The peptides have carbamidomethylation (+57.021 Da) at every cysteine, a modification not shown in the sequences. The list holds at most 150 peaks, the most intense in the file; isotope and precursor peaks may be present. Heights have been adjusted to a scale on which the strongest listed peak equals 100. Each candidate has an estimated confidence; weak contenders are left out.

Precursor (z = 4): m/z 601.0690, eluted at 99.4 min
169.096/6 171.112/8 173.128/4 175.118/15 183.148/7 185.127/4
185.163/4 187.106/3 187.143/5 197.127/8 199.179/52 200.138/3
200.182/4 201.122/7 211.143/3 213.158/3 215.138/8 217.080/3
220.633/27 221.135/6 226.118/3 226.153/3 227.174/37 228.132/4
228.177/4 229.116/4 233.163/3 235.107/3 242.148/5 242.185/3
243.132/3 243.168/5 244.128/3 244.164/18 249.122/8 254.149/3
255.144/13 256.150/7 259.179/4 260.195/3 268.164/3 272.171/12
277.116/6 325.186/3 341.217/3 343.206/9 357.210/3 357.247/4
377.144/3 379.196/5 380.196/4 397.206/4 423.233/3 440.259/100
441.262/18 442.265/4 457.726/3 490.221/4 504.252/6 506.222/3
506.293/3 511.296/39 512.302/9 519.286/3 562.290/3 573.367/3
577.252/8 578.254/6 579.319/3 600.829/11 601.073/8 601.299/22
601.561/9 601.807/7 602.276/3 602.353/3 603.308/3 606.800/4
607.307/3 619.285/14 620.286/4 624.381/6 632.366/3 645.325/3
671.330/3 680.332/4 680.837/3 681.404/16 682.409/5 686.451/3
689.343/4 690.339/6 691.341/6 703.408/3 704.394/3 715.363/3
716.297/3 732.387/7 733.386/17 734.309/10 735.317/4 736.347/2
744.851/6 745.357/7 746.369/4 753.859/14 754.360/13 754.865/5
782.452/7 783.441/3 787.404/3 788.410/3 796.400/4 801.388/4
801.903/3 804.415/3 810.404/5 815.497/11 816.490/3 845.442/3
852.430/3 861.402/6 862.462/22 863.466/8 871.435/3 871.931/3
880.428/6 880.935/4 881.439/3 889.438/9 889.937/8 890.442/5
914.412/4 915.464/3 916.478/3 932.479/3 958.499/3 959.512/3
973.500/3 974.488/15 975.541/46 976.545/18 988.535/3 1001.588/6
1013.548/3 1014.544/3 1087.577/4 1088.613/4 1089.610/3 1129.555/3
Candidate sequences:
  EFARDN[Deamidated]KPLGTFELTGIAPAPR	0.95
Modifications: deamidation on N6; Mass error: +1.3 ppm; Share of listed intensity explained: 48%; Bonds covered: 15 of 21; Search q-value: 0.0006; Measured neutral mass: 2400.247 Da
Assigned peaks: 440.259 = y4 | 511.296 = y5 | 220.633 = y4++ | 441.262 = y4 isotope | 681.404 = y7 | 175.118 = y1 | 619.285 = b5 | 753.859 = b13++ | 255.144 = y2-NH3 | 754.360 = b13++ isotope | 272.171 = y2 | 734.309 = b6 | 343.206 = y3 | 512.302 = y5 isotope | 889.438 = b16++ | 171.112 = LG internal | 889.937 = b16++ isotope | 249.122 = a2 | 215.138 = LT internal | 197.127 = LT-H2O internal | 256.150 = y5++ | 782.452 = y8 | 745.357 = b13-NH3++ | 183.148 = PL-CO internal | 169.096 = AP internal | 744.851 = b13-H2O++ | 221.135 = y4++ isotope | 624.381 = y6 | 880.428 = b16-H2O++ | 277.116 = b2 | 504.252 = b4 | 810.404 = b14++ | 682.409 = y7 isotope | 187.143 = LT-CO internal | 890.442 = b16++ 2nd isotope | 754.865 = b13++ 2nd isotope | 242.148 = GIA internal | 680.332 = b12-H2O++ | 689.343 = b12++ | 880.935 = b16-H2O++ isotope | 801.388 = b14-H2O++ | 620.286 = b5 isotope | 606.800 = b11-H2O++ | 735.317 = b6 isotope | 185.127 = IA internal | 442.265 = y4 2nd isotope | 211.143 = PL internal | 680.837 = b12-H2O++ isotope | 268.164 = PLG internal | 801.903 = b14-NH3++ | 881.439 = b16-H2O++ 2nd isotope | 243.132 = EL internal | 645.325 = PLGTFE internal | 226.153 = KP internal | 244.128 = N[Deamidated]K internal | 1129.555 = b10 | 607.307 = b11-H2O++ isotope | 716.297 = b6-H2O | 423.233 = y4-NH3

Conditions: Digested with trypsin. Instrument: Q Exactive Plus (fragmentation by HCD).